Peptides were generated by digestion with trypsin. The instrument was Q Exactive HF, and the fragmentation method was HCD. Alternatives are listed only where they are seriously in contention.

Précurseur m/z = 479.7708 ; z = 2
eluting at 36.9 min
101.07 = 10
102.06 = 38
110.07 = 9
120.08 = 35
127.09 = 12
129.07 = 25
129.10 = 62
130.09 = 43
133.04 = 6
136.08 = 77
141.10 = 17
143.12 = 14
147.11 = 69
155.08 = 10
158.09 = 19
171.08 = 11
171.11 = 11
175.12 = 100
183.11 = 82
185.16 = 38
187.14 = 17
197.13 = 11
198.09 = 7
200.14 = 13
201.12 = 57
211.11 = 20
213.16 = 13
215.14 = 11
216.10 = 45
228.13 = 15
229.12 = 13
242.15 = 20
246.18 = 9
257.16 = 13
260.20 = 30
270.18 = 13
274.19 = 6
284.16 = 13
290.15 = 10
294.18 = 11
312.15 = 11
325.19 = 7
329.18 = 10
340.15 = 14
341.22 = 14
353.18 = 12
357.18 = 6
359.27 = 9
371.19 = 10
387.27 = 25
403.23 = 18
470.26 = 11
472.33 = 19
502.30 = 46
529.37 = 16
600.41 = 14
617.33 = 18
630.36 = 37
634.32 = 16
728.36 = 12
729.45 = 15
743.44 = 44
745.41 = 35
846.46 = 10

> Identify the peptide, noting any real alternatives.
1. TNLQDIVR	confident

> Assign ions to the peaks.
imm. Q 101.07
y1-17 158.09
y1 175.12
b2-18 198.09
b2 216.10
y2-17 257.16
y2 274.19
b3-17 312.15
b3 329.18
int. LQD 357.18
y3 387.27
int. LQDI 470.26
y4 502.30
y5 630.36
y6 743.44

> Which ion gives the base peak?
Ion y1 is the peak at m/z 175.12: the last residue (R), charge 1+.